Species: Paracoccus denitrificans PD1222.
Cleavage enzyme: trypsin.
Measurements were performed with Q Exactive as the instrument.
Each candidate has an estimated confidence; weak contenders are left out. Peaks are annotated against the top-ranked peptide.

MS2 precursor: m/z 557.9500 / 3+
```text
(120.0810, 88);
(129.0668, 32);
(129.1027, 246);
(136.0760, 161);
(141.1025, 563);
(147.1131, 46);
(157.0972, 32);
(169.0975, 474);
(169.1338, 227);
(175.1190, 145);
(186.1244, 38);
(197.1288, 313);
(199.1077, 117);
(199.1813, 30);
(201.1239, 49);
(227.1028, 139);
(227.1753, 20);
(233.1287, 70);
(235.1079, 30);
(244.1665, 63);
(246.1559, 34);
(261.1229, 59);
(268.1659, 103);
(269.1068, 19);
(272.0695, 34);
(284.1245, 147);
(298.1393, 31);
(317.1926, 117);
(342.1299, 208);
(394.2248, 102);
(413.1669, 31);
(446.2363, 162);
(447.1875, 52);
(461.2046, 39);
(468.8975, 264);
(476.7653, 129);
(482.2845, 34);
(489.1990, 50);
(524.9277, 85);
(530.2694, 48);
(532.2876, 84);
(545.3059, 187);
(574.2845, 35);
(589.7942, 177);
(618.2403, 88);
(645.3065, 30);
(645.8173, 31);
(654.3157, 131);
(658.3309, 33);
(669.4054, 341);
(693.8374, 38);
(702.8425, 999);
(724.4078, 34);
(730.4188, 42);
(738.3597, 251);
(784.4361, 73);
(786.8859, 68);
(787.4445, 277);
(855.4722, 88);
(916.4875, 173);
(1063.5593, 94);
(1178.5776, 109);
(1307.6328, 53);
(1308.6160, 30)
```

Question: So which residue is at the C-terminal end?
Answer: That is arginine (R).

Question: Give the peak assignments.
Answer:
175.1190  y1
246.1559  y2
317.1926  y3
446.2363  y4
545.3059  y5
730.4188  y7
787.4445  y8
394.2248  y8^2+
916.4875  y9
1063.5593  y10
1178.5776  y11
589.7942  y11^2+
1307.6328  y12
654.3157  y12^2+
702.8425  y13^2+
468.8975  y13^3+
738.3597  y14^2+
786.8859  y15^2+
524.9277  y15^3+
197.1288  b2
268.1659  b3
645.3065  y12-H2O^2+
693.8374  y13-H2O^2+
169.1338  a2
141.1025  int. PA-CO
169.0975  int. PA
186.1244  int. GK
199.1077  int. PE-CO
227.1028  int. PE
298.1393  int. APE
342.1299  int. PED
413.1669  int. APED
489.1990  int. PEDF
618.2403  int. PEDFE
120.0810  imm. F

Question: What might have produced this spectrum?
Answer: VPAPEDFEGGKVEAAR
Chance of being right: 99%
Alternative assignments: nothing close
Probable second peptide in the scan: YPADPAVLNR/2 at m/z 558.30, with b2 261.1229, b4 447.1875, y6 669.4054, y7 784.4361, y8 855.4722